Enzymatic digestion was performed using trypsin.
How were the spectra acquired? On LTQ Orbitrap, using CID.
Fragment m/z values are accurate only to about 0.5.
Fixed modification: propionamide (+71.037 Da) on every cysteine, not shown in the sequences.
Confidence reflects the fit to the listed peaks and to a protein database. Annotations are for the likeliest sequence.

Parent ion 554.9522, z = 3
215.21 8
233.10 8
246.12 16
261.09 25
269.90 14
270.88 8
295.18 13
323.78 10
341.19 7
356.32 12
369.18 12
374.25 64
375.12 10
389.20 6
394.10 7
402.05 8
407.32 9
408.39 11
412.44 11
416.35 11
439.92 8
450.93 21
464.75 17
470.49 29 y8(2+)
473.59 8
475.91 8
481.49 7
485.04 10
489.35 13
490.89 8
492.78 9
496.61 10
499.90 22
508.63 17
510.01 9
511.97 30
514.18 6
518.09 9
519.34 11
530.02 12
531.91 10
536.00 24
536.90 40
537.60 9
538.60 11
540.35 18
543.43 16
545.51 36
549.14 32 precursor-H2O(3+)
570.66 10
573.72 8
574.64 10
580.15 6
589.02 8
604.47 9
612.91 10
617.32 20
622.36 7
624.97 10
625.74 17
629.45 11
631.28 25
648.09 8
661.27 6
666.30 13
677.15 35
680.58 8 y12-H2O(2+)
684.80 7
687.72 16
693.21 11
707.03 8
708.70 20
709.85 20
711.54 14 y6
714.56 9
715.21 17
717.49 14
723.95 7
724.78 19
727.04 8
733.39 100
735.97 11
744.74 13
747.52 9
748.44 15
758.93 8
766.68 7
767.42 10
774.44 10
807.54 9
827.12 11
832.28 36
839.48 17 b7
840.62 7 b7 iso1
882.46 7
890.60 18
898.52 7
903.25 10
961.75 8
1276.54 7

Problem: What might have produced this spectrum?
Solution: ERPELVDLDGHQVR (prob. 90%)

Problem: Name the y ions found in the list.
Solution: y6 and y8.

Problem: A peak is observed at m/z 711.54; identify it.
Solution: m/z 711.54 is assigned as y6, that is, the last 6 residues (DGHQVR), charge 1+.

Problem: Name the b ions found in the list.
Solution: b7.

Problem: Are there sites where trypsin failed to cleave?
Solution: Missed cleavages: none.